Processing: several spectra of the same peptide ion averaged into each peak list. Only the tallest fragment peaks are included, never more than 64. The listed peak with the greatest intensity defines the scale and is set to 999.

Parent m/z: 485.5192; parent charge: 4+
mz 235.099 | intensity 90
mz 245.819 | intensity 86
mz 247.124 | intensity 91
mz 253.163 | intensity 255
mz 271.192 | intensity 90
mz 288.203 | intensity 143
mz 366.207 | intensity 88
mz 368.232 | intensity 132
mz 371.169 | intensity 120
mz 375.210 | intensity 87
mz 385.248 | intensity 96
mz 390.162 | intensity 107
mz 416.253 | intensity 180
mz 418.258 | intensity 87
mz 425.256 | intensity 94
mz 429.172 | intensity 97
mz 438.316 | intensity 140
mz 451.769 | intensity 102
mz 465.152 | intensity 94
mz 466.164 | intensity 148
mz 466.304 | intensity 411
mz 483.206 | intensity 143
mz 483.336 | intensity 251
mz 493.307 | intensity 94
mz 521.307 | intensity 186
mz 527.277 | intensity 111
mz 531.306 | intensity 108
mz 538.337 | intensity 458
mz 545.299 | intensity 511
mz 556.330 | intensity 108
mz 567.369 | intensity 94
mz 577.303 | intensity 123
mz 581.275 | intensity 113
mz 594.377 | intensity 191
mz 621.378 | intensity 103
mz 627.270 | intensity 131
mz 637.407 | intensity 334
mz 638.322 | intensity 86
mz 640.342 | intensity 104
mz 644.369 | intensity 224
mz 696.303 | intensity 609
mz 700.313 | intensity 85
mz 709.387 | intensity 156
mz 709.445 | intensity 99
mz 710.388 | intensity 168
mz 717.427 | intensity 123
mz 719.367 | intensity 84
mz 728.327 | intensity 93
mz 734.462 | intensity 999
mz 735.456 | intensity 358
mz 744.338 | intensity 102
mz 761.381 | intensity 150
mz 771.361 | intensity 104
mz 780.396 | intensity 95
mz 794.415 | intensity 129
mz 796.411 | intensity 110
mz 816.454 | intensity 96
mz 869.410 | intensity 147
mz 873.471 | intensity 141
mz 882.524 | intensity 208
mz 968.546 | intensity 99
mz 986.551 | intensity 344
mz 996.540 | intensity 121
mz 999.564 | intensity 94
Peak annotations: {"288.203": "y(2)", "425.256": "y(3)", "538.337": "y(4)", "637.407": "y(5)", "734.462": "y(6)", "996.540": "y(8)", "466.304": "b(4)", "594.377": "b(5)", "709.387": "b(6)", "796.411": "b(7)", "521.307": "y(4)-NH3", "717.427": "y(6)-NH3", "253.163": "b(2)-NH3", "438.316": "a(4)", "465.152": "internal DSFD", "735.456": "y(6) iso1"}
Peptide: LRPVQDSFDFPVLHLR
ID confidence: confident
Mods: none
Theoretical neutral mass: 1938.0476 Da
Share of listed intensity explained: 38%

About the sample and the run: Source species: Zea mays. Ions fragmented via CID.